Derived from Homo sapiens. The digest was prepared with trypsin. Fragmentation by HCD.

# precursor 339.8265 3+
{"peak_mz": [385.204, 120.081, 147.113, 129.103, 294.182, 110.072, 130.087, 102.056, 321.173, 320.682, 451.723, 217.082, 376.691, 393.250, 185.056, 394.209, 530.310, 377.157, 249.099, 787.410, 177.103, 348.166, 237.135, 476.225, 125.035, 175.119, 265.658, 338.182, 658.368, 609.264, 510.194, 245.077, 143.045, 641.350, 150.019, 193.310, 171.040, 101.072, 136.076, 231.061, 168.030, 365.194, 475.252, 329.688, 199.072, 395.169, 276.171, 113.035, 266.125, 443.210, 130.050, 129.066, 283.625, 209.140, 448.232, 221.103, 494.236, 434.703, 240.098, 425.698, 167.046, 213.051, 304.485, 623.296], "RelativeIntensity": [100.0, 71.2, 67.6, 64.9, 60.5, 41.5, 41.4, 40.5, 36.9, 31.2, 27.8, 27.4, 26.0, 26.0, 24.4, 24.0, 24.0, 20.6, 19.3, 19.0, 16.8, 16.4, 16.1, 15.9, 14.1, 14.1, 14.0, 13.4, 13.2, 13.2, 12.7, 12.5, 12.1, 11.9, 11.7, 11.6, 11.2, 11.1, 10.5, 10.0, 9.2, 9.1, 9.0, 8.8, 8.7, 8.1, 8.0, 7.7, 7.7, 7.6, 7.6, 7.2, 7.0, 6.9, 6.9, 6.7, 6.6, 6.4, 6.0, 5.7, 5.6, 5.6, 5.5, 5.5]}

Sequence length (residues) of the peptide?
Peptide length = 8 residues.

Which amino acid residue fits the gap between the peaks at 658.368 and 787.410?
The step is 129.042; glutamate (E) has residue mass 129.043 and matches it.

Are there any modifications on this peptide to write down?
Yes, it is modified: deamidation on N2.

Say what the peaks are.
y1 +K 147.113, y2 +F 294.182, y3 +V 393.250, y4 +H 530.310, y4^2 265.658, y5 +Q 658.368, y5^2 329.688, y6 +E 787.410, y6^2 394.209, y7^2 +N[Deamidated] 451.723, b2 +DN[Deamidated] 231.061, y1-18 129.103, y1-17 130.087, y2-18 276.171, y5-17^2 321.173, y6-18^2 385.204, y7-17^2 443.210, b2-18 213.051, internal HV-28 209.140, internal N[Deamidated]E-28 217.082, internal HV 237.135, internal N[Deamidated]E 245.077, internal QH 266.125, internal QHV 365.194, internal EQH-18 377.157, internal EQH 395.169, internal EQHV 494.236, internal N[Deamidated]EQH 510.194, imm(Q) 101.072, imm(E) 102.056, imm(H) 110.072, imm(F) 120.081

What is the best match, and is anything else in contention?
DN[Deamidated]EQHVFK
Match confidence: 99%